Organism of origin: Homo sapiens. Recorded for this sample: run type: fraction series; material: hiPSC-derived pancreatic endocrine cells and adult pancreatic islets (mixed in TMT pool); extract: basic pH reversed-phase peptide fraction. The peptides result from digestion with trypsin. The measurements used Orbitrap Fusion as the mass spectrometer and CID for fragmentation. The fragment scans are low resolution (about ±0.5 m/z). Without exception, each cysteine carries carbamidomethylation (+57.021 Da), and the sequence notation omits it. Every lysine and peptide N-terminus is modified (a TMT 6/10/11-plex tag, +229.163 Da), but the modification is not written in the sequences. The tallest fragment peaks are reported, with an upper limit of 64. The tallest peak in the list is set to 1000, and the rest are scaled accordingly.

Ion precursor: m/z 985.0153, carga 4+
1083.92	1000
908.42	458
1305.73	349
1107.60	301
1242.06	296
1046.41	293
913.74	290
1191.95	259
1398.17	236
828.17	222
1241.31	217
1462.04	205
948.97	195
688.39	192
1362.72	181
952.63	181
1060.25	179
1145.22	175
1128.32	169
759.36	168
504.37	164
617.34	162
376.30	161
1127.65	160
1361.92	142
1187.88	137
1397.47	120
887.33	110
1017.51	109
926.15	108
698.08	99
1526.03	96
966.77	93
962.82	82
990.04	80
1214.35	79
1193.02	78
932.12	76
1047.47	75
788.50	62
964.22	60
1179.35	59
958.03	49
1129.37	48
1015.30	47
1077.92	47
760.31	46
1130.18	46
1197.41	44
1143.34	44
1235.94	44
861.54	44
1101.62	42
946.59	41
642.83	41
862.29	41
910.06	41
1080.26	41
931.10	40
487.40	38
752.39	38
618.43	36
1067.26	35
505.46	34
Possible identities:
#1 QLQEQHYQQYM[Oxidation]QQLYQVQLAQQQAALQK | 99%
PTMs: oxidation on M11
Monoisotopic mass: 3936.0358 Da
Precursor error: -0.9 ppm
From protein: Golgi resident protein GCP60 (ACBD3, Q9H3P7)
Residues: 279-306
Organism: Homo sapiens
Neutral mass: 3936.032 Da
Fragment annotation:
mz,ion
376.30,y1
487.40,y2-NH3
504.37,y2
505.46,y2 13C
617.34,y3
618.43,y3 13C
642.83,b8²⁺
688.39,y4
759.36,y5
760.31,y5 13C
788.50,b10²⁺
887.33,y6
926.15,b12²⁺
990.04,b13²⁺
1046.41,b14²⁺
1128.32,b15²⁺
1191.95,b16²⁺
1242.06,b17²⁺
1305.73,b18²⁺
1398.17,b20²⁺
1462.04,b21²⁺
1526.03,b22²⁺